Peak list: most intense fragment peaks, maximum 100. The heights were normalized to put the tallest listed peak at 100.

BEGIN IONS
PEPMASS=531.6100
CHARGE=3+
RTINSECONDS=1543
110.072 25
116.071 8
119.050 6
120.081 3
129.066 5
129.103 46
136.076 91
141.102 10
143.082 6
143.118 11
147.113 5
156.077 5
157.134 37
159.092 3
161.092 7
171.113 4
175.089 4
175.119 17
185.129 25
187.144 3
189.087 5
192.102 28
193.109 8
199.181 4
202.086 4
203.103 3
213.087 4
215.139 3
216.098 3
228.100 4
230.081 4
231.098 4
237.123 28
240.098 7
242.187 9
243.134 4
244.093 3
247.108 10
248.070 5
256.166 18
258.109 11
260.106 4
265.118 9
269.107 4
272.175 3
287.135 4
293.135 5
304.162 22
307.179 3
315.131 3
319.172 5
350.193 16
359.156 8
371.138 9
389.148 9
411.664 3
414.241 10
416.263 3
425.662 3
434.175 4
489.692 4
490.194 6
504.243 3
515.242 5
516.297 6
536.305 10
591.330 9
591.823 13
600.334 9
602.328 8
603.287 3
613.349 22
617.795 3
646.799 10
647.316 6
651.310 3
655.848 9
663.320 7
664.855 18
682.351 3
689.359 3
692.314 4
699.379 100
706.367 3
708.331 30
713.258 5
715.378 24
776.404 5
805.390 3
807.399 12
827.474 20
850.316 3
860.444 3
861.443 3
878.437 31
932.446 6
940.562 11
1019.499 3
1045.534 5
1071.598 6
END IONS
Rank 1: YTEQMLKPGEQLR
Posterior probability: 99%
Molecular formula: C69H113N19O22S
Calculated monoisotopic mass: 1591.8028 Da
Share of listed intensity explained: 48%
Neutral mass: 1591.808 Da
Residues the ladder does not order: G9-E10, Q11-L12
Peak assignments: 175.119 y1 | 416.263 y3 | 602.328 y5 | 699.379 y6 | 350.193 y6++ | 827.474 y7 | 414.241 y7++ | 940.562 y8 | 1071.598 y9 | 536.305 y9++ | 600.334 y10++ | 664.855 y11++ | 715.378 y12++ | 265.118 b2 | 682.351 y6-NH3 | 591.330 y10-H2O++ | 591.823 y10-NH3++ | 655.848 y11-H2O++ | 706.367 y12-H2O++ | 247.108 b2-H2O | 237.123 a2 | 203.103 internal TE-CO | 213.087 internal TE-H2O | 231.098 internal TE | 240.098 internal EQ-H2O | 242.187 internal LK | 258.109 internal EQ | 260.106 internal QM | 315.131 internal GEQ | 359.156 internal TEQ | 371.138 internal EQM-H2O | 389.148 internal EQM | 490.194 internal TEQM | 136.076 imm Y

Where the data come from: In terms of species, the sample is from Photorhabdus laumondii. Proteins were digested with trypsin. Note that the instrument was Q Exactive.